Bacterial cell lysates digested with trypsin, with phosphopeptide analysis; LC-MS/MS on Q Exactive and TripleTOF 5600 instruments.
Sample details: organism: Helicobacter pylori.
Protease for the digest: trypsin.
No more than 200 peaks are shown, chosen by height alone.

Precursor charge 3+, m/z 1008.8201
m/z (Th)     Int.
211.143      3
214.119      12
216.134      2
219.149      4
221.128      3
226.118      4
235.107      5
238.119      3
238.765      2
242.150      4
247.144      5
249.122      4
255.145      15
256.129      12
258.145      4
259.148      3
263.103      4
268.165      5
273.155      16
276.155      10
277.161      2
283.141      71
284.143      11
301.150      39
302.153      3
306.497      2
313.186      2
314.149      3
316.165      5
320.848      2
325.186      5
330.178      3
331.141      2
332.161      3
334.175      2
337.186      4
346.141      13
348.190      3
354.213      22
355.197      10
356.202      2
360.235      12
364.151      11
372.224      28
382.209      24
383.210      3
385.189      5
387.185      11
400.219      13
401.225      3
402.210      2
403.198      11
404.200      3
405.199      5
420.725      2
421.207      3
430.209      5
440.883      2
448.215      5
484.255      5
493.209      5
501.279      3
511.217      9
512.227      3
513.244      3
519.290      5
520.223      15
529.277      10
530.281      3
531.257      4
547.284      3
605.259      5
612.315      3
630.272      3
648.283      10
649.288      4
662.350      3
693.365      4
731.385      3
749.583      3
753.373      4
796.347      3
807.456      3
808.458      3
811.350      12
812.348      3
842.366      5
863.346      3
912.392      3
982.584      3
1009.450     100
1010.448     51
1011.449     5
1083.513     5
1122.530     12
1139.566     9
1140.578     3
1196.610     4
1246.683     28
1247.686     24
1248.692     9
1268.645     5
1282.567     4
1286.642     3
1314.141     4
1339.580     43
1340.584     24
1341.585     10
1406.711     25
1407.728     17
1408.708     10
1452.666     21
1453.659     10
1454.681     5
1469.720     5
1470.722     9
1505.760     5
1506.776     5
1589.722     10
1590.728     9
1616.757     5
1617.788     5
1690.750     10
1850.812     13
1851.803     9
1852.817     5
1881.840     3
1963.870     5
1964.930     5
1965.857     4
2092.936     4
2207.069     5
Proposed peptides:
1) VGGSVFTTAIQIC(+57.02)THLGC(+57.02)IPTYQDEEK, probability 99%
Molecular formula: C131H206N34O44S2; Theoretical neutral mass: 3023.4369 Da; Bond coverage: 18 of 26; Source protein: Ubiquinol-cytochrome c reductase iron-sulfur subunit (BIZ48_02200, A0A0L0PLF0); Residues: 86-112; Organism: Helicobacter pylori
Marked peaks: 211.143 internal-IP | 214.119 b3 | 219.149 internal-VF-CO | 221.128 internal-FT-CO | 242.150 internal-IQ | 247.144 internal-VF | 249.122 internal-FT | 258.145 y2-H2O | 273.155 a4 | 276.155 y2 | 277.161 y2 iso1 | 283.141 b4-H2O | 284.143 b4-H2O iso1 | 301.150 b4 | 302.153 b4 iso1 | 313.186 internal-AIQ | 316.165 internal-SVF-H2O | 330.178 internal-VFT-H2O | 331.141 internal-LGC(+57.02) | 334.175 internal-SVF | 348.190 internal-VFT | 372.224 a5 | 382.209 b5-H2O | 383.210 b5-H2O iso1 | 387.185 y3-H2O | 400.219 b5 | 401.225 b5 iso1 | 405.199 y3 | 421.207 internal-FTTA | 512.227 internal-IC(+57.02)TH | 519.290 a6 | 520.223 y4 | 529.277 b6-H2O | 530.281 b6-H2O iso1 | 547.284 b6 | 605.259 internal-PTYQD | 630.272 y5-H2O | 648.283 y5 | 649.288 y5 iso1 | 811.350 y6 | 812.348 y6 iso1 | 912.392 y7 | 1122.530 y9 | 1282.567 y10 | 1339.580 y11 | 1340.584 y11 iso1 | 1341.585 y11 iso2 | 1452.666 y12 | 1453.659 y12 iso1 | 1454.681 y26-NH3++ | 1589.722 y13 | 1590.728 y13 iso1 | 1690.750 y14 | 1850.812 y15 | 1851.803 y15 iso1 | 1852.817 y15 iso2 | 1963.870 y16